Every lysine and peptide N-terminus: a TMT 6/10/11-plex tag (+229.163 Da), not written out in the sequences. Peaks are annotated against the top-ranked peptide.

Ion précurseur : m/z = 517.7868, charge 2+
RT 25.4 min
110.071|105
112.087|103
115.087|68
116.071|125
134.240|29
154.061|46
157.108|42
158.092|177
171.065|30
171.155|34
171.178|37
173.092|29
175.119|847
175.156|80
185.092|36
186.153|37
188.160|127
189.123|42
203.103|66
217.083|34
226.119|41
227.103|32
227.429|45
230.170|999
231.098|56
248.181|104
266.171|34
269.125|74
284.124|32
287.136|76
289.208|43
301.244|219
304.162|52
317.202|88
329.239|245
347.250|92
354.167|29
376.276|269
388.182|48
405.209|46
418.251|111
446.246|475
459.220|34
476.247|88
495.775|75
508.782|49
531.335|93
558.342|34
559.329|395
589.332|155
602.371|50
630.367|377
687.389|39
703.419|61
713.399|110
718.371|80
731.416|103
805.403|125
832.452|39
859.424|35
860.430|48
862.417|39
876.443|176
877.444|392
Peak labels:
- y1 +R, 175.119
- y2 +E, 304.162
- y3 +T, 405.209
- y4 +A, 476.247
- y5 +I, 589.332
- y6 +E, 718.371
- b1 +S, 317.202
- b2 +E, 446.246
- b3 +I, 559.329
- b4 +A, 630.367
- b5 +T, 731.416
- y1-H2O, 157.108
- y1-NH3, 158.092
- y2-NH3, 287.136
- y3-NH3, 388.182
- y4-NH3, 459.220
- b5-H2O, 713.399
- a1, 289.208
- a2, 418.251
- a3, 531.335
- a4, 602.371
- a5, 703.419
- p-H2O++, 508.782
- internal AT, 173.092
- internal TE-CO, 203.103
- internal TE, 231.098
- immonium R-NH3, 112.087
- intact tag, 230.170
Candidate: SEIATER
Probability correct: 99%
Competing matches: none in contention
Elemental formula: C40[13C]4H76N11[15N]O16
Theoretical neutral mass: 1033.5607 Da
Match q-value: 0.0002
Source protein: PH-interacting protein (PHIP, Q8WWQ0)
Residues: 708-714

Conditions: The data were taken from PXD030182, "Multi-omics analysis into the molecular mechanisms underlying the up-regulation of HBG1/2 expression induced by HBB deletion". Organism(s): Homo sapiens. Recorded for this sample: strain: HUDEP2; material: cells; mixed conditions: wild type and HBB knockout. Digest: trypsin. The measurements used LTQ Orbitrap as the mass spectrometer and HCD for fragmentation.